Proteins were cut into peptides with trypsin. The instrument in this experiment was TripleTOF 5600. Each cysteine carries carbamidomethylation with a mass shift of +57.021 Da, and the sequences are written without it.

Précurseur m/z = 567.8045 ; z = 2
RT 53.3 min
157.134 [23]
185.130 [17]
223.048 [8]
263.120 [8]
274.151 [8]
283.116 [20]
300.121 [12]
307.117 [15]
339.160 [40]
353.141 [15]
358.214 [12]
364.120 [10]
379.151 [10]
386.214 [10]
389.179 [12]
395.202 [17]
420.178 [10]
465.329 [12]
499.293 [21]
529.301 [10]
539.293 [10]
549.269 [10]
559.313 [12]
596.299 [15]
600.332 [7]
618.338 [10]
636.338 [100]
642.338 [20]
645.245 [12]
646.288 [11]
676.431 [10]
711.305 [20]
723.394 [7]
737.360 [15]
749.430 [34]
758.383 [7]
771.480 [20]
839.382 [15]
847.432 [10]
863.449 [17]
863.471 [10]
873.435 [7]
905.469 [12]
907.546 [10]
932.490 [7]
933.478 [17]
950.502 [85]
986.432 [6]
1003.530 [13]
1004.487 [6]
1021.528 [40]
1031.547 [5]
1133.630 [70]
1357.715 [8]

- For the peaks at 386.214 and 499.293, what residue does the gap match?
  Taking the difference yields 113.079, in agreement with leucine or isoleucine (L/I), residue mass 113.084.

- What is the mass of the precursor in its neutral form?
  Neutral mass = 2 × (m/z − 1.00728) = 1133.594 Da.

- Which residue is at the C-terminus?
  Lysine, written K.

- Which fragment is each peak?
  539.293 y5, 636.338 y6 +P, 749.430 y7 +L, 863.471 y8 +N, 950.502 y9 +S, 1021.528 y10 +A, 185.130 b2 +IA, 386.214 b4 +SN, 499.293 b5 +L, 618.338 y6-H2O, 932.490 y9-H2O, 933.478 y9-NH3, 1003.530 y10-H2O, 157.134 a2, 358.214 a4, 559.313 parent-NH3^2

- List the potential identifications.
  IASNLPSGFTK
Estimated probability: 90%
Next best: none in contention

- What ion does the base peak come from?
  The ion y6 gives the peak at m/z 636.338; it corresponds to the last 6 residues (PSGFTK), charge 1+.

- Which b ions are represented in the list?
  b2, b4 and b5.

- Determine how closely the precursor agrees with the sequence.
  The calculated m/z equals 567.8113; accordingly, the error equals -12.0 ppm.

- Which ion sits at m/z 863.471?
  At m/z 863.471: y8, corresponding to the last 8 residues (NLPSGFTK), charge 1+.